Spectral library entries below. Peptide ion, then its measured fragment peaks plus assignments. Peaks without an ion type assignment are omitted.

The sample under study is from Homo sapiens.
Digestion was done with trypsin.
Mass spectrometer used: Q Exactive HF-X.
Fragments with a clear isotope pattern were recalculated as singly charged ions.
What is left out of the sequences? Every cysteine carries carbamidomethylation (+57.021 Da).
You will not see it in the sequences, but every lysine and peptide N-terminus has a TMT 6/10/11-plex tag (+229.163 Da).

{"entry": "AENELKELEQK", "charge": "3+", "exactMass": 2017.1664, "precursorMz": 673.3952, "m_z": [230.170, 273.212, 301.207, 376.275, 402.255, 430.250, 504.334, 544.293, 633.377, 746.461, 786.418, 875.504, 1143.678, 1232.759, 1244.725, 1272.720, 1357.809, 1385.805, 1486.851, 1514.845, 1588.930, 1642.905, 1717.973, 2018.173], "y": [195, 20, 31, 52, 12, 28, 48, 19, 37, 38, 23, 29, 36, 19, 26, 74, 14, 34, 14, 72, 32, 24, 27, 1000], "label": ["cleaved tag", "a1", "b1", "y1", "a2", "b2", "y2", "b3", "y3", "y4", "b5", "y5", "b6", "y6", "a7", "b7", "a8", "b8", "a9", "b9", "y9", "b10", "y10", "precursor"]}
Certainty: 0.99

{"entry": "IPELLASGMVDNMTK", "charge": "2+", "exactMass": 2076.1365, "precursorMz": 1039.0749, "m_z": [199.108, 227.103, 230.170, 315.259, 340.187, 343.254, 376.276, 453.271, 477.323, 524.308, 541.355, 569.350, 608.364, 654.439, 682.434, 705.380, 722.407, 767.524, 795.519, 837.434, 866.555, 936.503, 1010.610, 1067.543, 1124.567, 1141.650, 1194.576, 1211.597, 1264.618, 1282.633, 1355.745, 1395.719, 1469.783, 1508.799, 1717.882, 1734.897, 2077.146], "y": [34, 131, 1000, 465, 148, 534, 146, 32, 105, 16, 21, 104, 54, 19, 82, 16, 181, 11, 63, 78, 39, 46, 17, 25, 62, 15, 14, 88, 13, 87, 22, 45, 14, 27, 28, 145, 111], "label": ["internal-PE-CO", "internal-PE", "cleaved tag", "a1", "internal-PEL", "b1", "y1", "internal-PELL", "y2", "internal-PELLA", "a3", "b3", "y3", "a4", "b4", "y4-NH3", "y4", "a5", "b5", "y5", "b6", "y6", "b8", "y7", "y8", "b9", "y9-NH3", "y9", "y10-H2O", "y10", "b11", "y11", "b12", "y12", "y14-NH3", "y14", "precursor"]}
Certainty: 0.99

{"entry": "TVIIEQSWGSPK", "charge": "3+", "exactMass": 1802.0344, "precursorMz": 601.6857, "m_z": [101.071, 102.055, 159.092, 230.170, 237.168, 240.098, 243.134, 244.108, 246.124, 258.109, 274.119, 331.140, 331.218, 376.276, 402.291, 430.286, 473.329, 515.375, 543.371, 560.361, 599.372, 617.382, 628.460, 656.455, 757.504, 785.498, 803.461, 890.496, 913.557, 982.579, 1000.589], "y": [115, 145, 886, 757, 141, 103, 65, 36, 86, 39, 61, 36, 177, 551, 63, 482, 1000, 89, 957, 184, 155, 571, 34, 565, 41, 387, 79, 51, 122, 122, 104], "label": ["imm(Q)", "imm(E)", "imm(W)", "cleaved tag", "y2++", "internal-EQ-H2O", "internal-IE", "internal-WG", "internal-SW-CO", "internal-EQ", "internal-SW", "internal-SWG", "b1", "y1", "a2", "b2", "y2", "a3", "b3", "y3", "y4-H2O", "y4", "a4", "b4", "a5", "b5", "y5", "y6", "b6", "b7-H2O", "b7"]}
Certainty: 0.99